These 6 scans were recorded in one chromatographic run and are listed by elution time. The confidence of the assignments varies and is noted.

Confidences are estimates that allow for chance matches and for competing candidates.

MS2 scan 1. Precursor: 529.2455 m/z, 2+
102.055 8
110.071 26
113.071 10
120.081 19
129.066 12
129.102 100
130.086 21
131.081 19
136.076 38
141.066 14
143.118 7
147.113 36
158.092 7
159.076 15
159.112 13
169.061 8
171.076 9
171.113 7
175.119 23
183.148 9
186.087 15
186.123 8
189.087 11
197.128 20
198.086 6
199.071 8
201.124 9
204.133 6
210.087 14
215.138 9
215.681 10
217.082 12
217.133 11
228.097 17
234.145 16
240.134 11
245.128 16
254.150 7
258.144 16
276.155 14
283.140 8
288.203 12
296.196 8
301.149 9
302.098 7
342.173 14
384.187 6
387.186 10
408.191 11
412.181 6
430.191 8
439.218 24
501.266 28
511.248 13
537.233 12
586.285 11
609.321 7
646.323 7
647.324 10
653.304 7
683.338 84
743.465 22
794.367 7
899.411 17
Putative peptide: GTSEPFYEK
Match confidence: 95%
Other candidates: none
PTMs: none
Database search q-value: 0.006
Interpreted peaks:
imm E: 102.055
imm F: 120.081
y1-H2O: 129.102
y1-NH3: 130.086
a2: 131.081
imm Y: 136.076
b2-H2O: 141.066
y1: 147.113
b2: 159.076
b3-H2O: 228.097
y2-H2O: 258.144
y2: 276.155
y5 2+: 342.173
int. PFY: 408.191
y3: 439.218
int. EPFY: 537.233
y4: 586.285
y5: 683.338
y6-H2O: 794.367
y7: 899.411

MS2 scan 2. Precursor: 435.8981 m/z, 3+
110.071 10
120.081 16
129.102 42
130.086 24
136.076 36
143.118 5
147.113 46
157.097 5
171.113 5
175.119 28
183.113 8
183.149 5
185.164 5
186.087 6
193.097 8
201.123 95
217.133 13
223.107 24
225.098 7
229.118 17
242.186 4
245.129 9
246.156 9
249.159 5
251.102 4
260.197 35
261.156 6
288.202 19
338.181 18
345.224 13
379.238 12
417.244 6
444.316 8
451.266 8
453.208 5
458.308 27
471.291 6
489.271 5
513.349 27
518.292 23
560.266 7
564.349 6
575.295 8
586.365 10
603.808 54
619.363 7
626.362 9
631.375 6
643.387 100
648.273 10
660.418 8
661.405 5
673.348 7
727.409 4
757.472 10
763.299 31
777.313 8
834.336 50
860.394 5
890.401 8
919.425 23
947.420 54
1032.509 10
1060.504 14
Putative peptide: VGGDRFDDAIIK
Match confidence: 95%
Other candidates: none
PTMs: none
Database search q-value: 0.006
Interpreted peaks:
imm F: 120.081
a2: 129.102
y1-NH3: 130.086
y1: 147.113
b2: 157.097
y2-H2O: 242.186
y2: 260.197
y4: 444.316
y8 2+: 489.271
y10 2+: 575.295
y11 2+: 603.808

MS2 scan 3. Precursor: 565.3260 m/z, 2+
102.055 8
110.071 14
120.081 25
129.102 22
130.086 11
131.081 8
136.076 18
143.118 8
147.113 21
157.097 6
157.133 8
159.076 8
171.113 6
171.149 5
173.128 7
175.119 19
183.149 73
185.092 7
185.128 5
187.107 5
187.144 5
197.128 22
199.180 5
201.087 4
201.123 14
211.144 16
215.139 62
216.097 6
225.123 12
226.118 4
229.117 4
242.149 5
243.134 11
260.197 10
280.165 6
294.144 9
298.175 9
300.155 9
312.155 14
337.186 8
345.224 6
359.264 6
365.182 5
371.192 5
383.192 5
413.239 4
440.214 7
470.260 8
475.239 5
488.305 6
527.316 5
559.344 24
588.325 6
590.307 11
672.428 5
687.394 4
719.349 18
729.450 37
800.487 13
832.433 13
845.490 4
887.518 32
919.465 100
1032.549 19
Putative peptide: ELSAGLAEVIK
Match confidence: 99%
Other candidates: none
PTMs: none
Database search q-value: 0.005
Interpreted peaks:
a1: 102.055
y1-H2O: 129.102
y1-NH3: 130.086
y1: 147.113
a2: 215.139
int. SAG: 216.097
b2-H2O: 225.123
int. AGL: 242.149
b2: 243.134
y2: 260.197
int. AEV: 300.155
b3-H2O: 312.155
y3: 359.264
int. GLAE: 371.192
b4-H2O: 383.192
int. LAEV: 413.239
b5-H2O: 440.214
y4: 488.305
y5: 559.344
y6: 672.428
y7: 729.450
y8: 800.487
y9: 887.518

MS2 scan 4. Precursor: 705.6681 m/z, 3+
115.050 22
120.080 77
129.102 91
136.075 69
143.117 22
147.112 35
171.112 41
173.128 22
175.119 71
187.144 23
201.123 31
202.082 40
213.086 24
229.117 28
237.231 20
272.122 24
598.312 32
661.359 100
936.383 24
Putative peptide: no confident match

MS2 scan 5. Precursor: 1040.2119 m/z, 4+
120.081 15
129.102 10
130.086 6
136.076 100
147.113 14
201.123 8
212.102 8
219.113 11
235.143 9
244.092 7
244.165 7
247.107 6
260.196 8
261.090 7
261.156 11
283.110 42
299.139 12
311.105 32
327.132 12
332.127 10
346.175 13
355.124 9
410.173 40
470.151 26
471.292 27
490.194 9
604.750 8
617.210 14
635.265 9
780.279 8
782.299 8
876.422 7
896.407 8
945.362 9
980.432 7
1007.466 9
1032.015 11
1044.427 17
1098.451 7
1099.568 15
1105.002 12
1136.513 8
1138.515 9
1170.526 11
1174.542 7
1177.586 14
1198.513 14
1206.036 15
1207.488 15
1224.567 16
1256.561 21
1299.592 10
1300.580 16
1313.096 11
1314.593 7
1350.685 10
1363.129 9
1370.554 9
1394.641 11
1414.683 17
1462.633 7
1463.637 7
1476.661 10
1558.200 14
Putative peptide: no reliable match

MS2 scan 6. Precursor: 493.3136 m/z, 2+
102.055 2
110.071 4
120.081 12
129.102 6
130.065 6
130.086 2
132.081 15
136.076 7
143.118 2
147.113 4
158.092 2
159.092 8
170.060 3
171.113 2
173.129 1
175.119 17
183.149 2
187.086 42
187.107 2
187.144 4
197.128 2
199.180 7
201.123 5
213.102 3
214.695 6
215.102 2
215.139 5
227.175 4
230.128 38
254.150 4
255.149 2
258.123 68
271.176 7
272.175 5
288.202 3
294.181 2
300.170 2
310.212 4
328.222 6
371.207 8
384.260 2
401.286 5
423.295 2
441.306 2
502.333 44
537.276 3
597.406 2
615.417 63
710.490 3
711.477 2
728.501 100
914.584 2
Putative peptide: AWLITILR
Match confidence: 99%
Other candidates: none
PTMs: none
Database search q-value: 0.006
Interpreted peaks:
y1-NH3: 158.092
imm W: 159.092
y1: 175.119
int. IT-CO: 187.144
int. IT-H2O: 197.128
int. LI-CO: 199.180
int. IT: 215.139
int. LI: 227.175
a2: 230.128
b2: 258.123
y2-NH3: 271.176
int. WL-CO: 272.175
y2: 288.202
int. WL: 300.170
int. LIT-H2O: 310.212
int. LIT: 328.222
b3: 371.207
y3-NH3: 384.260
y3: 401.286
int. LITI: 441.306
y4: 502.333
y5-H2O: 597.406
y5: 615.417
y6-H2O: 710.490
y6-NH3: 711.477
y6: 728.501
y7: 914.584

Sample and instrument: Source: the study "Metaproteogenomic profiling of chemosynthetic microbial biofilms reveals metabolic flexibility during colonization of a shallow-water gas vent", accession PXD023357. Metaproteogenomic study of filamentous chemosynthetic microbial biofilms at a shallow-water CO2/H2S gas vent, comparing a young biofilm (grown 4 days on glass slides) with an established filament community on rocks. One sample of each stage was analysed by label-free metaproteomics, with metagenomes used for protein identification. Proteins extracted in Laemmli buffer with DTT, sonication, 95 °C, then urea; SDS-PAGE in-gel tryptic digest; label-free nanoLC-MS/MS on C18 with Q Exactive HF, data-dependent top-20 HCD; X!Tandem search against metagenomes. Conditions of this sample: organism: microbial mat metagenome (Epsilon- and Gammaproteobacteria); material: filamentous microbial biofilm; setting: shallow-water marine gas vent, about 3 m depth; extract: total protein, Laemmli buffer and urea, in-gel trypsin digest; method: label-free nanoLC-MS/MS, C18, Q Exactive HF, data-dependent acquisition. Digestion: trypsin.